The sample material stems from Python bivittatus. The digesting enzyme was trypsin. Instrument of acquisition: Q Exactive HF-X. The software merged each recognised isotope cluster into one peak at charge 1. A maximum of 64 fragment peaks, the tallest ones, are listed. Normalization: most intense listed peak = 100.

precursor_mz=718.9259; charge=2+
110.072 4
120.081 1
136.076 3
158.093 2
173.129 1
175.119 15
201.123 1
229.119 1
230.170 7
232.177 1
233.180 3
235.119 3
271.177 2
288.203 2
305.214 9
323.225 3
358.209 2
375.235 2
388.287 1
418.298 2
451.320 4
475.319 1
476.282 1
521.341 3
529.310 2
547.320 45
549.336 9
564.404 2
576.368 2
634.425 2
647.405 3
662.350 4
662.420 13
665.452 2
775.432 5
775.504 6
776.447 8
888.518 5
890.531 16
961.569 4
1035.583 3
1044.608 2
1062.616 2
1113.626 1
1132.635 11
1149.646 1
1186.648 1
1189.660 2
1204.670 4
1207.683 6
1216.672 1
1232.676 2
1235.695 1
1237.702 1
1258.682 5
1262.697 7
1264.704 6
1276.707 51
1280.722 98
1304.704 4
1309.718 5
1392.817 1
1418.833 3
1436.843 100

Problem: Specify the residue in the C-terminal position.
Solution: R, that is, arginine.

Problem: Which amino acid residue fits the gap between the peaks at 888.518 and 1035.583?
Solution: The two peaks differ by 147.065; this matches phenylalanine (F), residue mass 147.068.

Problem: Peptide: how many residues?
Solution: 10 residues in total.

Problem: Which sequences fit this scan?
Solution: [TMTpro]-PFILDATSLR (confidence 0.99)

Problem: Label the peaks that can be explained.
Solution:
Imm-F	120.081
y1-NH3	158.093
y1	175.119
y2-NH3	271.177
y2	288.203
tag ion	305.214
y3-NH3	358.209
y3	375.235
y4	476.282
a2	521.341
y5-H2O	529.310
y5	547.320
b2	549.336
a3	634.425
y6	662.350
b3	662.420
y7	775.432
b4	775.504
y8	888.518
b5	890.531
b6	961.569
y9	1035.583
b7-H2O	1044.608
b7	1062.616
b8	1149.646
precursor	1436.843

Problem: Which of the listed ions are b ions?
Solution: b2, b3, b4, b5, b6, b7 and b8.

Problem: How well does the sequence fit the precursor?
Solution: The error is +0.9 ppm relative to the theoretical m/z of 718.9253.